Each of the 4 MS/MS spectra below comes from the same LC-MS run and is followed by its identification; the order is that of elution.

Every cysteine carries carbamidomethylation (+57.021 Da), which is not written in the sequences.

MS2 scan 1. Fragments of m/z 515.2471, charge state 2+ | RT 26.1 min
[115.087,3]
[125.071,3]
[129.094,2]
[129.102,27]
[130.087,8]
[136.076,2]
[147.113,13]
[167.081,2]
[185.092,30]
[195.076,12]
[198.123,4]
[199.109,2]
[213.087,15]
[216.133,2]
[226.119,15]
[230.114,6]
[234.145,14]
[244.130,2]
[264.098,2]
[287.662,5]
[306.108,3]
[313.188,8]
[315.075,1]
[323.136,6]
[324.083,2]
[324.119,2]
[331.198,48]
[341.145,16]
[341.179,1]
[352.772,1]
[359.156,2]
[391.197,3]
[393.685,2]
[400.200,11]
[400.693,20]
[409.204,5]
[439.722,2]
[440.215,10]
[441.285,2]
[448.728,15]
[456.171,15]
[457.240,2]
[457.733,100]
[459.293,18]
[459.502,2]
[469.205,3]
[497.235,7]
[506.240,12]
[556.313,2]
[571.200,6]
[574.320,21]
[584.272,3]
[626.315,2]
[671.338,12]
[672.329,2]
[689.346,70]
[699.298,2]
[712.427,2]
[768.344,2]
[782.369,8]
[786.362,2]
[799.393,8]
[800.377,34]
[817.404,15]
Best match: DPQN[Deamidated]DKPSK, probability 99%
Explained intensity: 88%
Peak identities: 129.102 y1-H2O, 130.087 y1-NH3, 147.113 y1, 185.092 a2, 195.076 b2-H2O, 198.123 int(PQ-CO), 213.087 b2, 216.133 y2-H2O, 226.119 int(PQ), 234.145 y2, 244.130 int(DK), 287.662 y5^2, 313.188 y3-H2O, 323.136 b3-H2O, 324.119 b3-NH3, 331.198 y3, 341.145 b3, 359.156 int(N[Deamidated]DK), 400.200 y7-H2O^2, 400.693 y7-NH3^2, 409.204 y7^2, 441.285 y4-H2O, 448.728 y8-H2O^2, 456.171 b4, 457.733 y8^2, 459.293 y4, 506.240 prec-H2O^2, 556.313 y5-H2O, 571.200 b5, 574.320 y5, 584.272 int(PQN[Deamidated]DK), 671.338 y6-H2O, 689.346 y6, 699.298 b6, 799.393 y7-H2O, 800.377 y7-NH3, 817.404 y7

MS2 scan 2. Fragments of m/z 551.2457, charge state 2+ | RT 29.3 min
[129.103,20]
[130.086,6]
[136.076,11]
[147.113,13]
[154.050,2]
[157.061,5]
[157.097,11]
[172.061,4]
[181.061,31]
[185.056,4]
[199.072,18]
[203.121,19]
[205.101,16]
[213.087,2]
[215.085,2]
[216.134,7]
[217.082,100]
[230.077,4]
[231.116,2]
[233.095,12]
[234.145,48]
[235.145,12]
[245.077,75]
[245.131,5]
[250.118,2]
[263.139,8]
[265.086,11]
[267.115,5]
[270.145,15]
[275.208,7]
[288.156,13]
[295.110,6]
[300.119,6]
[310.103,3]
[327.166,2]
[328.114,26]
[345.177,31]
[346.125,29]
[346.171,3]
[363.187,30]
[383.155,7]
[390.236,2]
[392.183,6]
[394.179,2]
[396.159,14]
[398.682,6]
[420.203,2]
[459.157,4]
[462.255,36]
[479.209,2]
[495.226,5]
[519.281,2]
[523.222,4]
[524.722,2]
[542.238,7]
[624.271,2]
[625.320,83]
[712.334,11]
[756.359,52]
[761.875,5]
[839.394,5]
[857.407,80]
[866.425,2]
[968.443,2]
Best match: DETMYVESK, probability 99%
Explained intensity: 78%
Peak identities: 129.103 y1-H2O, 130.086 y1-NH3, 136.076 imm(Y), 147.113 y1, 205.101 int(TM-CO), 215.085 int(TM-H2O), 216.134 y2-H2O, 217.082 a2, 233.095 int(TM), 234.145 y2, 235.145 int(YV-CO), 245.077 b2, 263.139 int(YV), 267.115 int(MY-CO), 295.110 int(MY), 328.114 b3-H2O, 345.177 y3-H2O, 346.125 b3, 363.187 y3, 392.183 int(YVE), 394.179 int(MYV), 396.159 int(TMY), 420.203 y7-H2O^2, 459.157 b4-H2O, 462.255 y4, 495.226 int(TMYV), 523.222 int(MYVE), 542.238 prec-H2O^2, 625.320 y5, 756.359 y6, 839.394 y7-H2O, 857.407 y7, 968.443 y8-H2O

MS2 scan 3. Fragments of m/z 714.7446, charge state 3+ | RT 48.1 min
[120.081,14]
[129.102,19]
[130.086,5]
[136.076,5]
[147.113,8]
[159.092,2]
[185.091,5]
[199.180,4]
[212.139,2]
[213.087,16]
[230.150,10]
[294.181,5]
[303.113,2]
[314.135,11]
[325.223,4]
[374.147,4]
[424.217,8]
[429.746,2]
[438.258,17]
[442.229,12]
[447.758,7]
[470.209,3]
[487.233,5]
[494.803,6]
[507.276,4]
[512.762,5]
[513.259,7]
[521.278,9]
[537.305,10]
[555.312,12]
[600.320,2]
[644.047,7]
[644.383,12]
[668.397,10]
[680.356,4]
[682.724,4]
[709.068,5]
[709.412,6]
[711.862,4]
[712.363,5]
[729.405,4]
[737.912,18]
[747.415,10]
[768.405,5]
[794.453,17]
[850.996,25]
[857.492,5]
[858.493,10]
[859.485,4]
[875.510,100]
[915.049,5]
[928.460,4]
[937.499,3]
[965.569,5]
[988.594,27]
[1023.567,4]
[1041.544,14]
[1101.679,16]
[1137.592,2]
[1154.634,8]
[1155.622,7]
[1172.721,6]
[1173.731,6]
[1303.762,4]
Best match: PDTKLIGNMALLPIRSQFK, probability 99%
Explained intensity: 83%
Peak identities: 120.081 imm(F), 129.102 y1-H2O, 130.086 y1-NH3, 147.113 y1, 185.091 a2, 212.139 int(TK-H2O), 213.087 b2, 230.150 int(TK), 294.181 y2, 303.113 int(GNM), 314.135 b3, 374.147 int(GNMA), 424.217 b4-H2O, 429.746 y7-NH3^2, 438.258 y7^2, 442.229 b4, 494.803 y8^2, 512.762 b10-NH3^2, 521.278 b10^2, 537.305 b5-H2O, 555.312 b5, 644.047 y17^3, 644.383 y17^3 isotope, 668.397 b6, 709.068 prec-NH3^3, 709.412 y12^2, 729.405 y13-NH3^2, 737.912 y13^2, 794.453 y14^2, 850.996 y15^2, 857.492 y7-H2O, 858.493 y7-NH3, 875.510 y7, 915.049 y16^2, 965.569 y17^2, 988.594 y8, 1041.544 b10, 1101.679 y9, 1137.592 b11-NH3, 1154.634 b11, 1172.721 y10, 1173.731 y10 isotope, 1303.762 y11

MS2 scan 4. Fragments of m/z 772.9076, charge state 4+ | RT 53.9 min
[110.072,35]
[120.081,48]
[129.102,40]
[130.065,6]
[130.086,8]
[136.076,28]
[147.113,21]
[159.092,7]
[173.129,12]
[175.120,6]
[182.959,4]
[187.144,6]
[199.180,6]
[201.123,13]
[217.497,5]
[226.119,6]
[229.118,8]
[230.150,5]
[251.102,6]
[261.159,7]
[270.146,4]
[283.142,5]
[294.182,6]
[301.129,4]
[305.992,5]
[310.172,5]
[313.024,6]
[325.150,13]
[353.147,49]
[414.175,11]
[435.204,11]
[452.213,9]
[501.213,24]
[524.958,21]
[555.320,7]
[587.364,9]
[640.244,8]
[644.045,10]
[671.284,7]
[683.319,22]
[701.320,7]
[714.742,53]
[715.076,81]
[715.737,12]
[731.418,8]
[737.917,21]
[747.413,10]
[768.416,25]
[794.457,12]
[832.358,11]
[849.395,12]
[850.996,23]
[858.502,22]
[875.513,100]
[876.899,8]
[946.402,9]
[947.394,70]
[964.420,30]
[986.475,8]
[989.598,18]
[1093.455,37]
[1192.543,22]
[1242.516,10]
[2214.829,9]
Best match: [Acetyl]-AYHSSLMDPDTKLIGNMALLPIRSQFK, probability 90%
Explained intensity: 62%
Peak identities: 110.072 imm(H), 120.081 imm(F), 129.102 y1-H2O, 130.086 y1-NH3, 136.076 imm(Y), 147.113 y1, 173.129 int(SL-CO), 201.123 int(SL), 230.150 int(TK), 294.182 y2, 301.129 int(YH), 414.175 b3, 501.213 b4, 644.045 y17^3, 683.319 b6-H2O, 701.320 b6, 714.742 y19^3, 715.076 y19^3 isotope, 737.917 y13^2, 768.416 prec-H2O^4, 794.457 y14^2, 832.358 b7, 850.996 y15^2, 875.513 y7, 947.394 b8, 1242.516 b11-H2O

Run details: Biological source: Homo sapiens. Fragment ions were generated by HCD.